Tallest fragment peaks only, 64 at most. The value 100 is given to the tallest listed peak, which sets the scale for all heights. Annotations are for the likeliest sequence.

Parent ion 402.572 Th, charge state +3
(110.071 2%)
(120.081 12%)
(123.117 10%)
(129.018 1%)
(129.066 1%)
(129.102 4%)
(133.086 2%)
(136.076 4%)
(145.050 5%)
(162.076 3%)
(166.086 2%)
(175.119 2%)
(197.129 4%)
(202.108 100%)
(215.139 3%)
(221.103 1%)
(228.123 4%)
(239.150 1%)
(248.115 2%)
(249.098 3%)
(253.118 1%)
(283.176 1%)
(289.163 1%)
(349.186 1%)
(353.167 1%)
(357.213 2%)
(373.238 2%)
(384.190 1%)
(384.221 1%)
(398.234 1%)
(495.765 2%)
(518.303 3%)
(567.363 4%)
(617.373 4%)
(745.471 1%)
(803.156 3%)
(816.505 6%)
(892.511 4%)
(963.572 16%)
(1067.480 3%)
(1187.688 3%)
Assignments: y1 = 175.119; y4 = 518.303; y5 = 617.373; y6 = 745.471; y6 2+ = 373.238; y7 = 816.505; y8 = 963.572; a2 = 215.139; F immonium = 120.081
Top hit: EIFAKVSKQR, 99%
PTMs: none
Explained intensity: 21%
Cleavages seen: 6 of 9
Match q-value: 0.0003
Taxon: Homo sapiens
Stretches of unproven order: E1-I2, S7-Q9

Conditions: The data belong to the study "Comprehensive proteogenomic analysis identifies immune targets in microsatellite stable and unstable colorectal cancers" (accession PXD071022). The sample material stems from Homo sapiens. The sample: material: primary tumor tissue (colon); clinical group: colorectal adenocarcinoma; extract: HLA class I peptides (W6/32 immunoprecipitation). Enzyme: none (no digestion step). Spectrometer: Orbitrap Ascend.